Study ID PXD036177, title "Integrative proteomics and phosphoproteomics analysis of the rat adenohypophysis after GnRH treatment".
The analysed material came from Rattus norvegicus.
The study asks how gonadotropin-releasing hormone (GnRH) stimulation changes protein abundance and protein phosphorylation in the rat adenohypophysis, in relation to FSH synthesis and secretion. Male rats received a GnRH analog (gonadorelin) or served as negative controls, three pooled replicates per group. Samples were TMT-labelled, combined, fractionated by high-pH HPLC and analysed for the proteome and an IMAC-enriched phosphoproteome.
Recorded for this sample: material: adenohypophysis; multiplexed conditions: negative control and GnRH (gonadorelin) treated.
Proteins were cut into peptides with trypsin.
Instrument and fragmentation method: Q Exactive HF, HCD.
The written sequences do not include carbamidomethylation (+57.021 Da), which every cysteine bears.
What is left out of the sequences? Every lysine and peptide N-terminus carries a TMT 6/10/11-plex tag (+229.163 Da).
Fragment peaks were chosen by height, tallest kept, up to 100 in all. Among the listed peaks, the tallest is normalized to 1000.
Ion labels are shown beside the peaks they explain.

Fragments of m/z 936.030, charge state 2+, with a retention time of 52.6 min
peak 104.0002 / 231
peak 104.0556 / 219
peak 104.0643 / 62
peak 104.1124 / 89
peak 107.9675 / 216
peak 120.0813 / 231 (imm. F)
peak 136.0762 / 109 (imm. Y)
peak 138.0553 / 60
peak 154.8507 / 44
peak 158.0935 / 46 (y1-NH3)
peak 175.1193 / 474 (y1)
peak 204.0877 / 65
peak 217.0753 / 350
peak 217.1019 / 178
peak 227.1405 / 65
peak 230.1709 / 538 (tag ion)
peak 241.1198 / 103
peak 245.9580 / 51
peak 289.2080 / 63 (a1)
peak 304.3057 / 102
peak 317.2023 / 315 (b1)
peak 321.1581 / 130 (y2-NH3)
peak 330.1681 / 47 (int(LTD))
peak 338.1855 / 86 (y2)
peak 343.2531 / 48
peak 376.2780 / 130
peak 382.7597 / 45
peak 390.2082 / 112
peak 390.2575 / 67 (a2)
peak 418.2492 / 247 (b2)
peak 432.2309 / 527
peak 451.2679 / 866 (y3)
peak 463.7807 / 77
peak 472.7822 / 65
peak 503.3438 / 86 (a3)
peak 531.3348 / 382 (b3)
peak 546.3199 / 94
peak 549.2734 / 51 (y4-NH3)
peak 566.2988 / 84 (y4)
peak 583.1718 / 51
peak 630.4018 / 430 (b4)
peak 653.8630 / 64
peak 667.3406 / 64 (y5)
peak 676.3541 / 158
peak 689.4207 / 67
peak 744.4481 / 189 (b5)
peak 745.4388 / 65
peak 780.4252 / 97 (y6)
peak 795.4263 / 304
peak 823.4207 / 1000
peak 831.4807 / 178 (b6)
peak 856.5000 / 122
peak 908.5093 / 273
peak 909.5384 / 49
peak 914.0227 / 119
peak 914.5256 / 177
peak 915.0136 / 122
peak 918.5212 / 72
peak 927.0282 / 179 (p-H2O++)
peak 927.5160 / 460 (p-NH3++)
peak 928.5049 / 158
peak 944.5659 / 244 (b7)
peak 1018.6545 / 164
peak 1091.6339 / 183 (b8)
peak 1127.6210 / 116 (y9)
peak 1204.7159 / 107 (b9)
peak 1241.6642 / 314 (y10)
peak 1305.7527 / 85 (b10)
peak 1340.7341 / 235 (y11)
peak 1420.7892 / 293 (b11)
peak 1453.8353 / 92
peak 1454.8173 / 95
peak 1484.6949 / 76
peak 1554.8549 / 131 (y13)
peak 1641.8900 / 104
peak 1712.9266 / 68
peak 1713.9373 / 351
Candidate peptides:
- STLVNSLFLTDLYR, 0.99
Chemical formula: C83[13C]4H140N19[15N]O25; Calculated monoisotopic mass: 1870.0403 Da; Intensity explained: 52%; Cleavages seen: 13 of 13; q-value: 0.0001; Neutral mass: 1870.045 Da; Order not fixed by the main ion series: none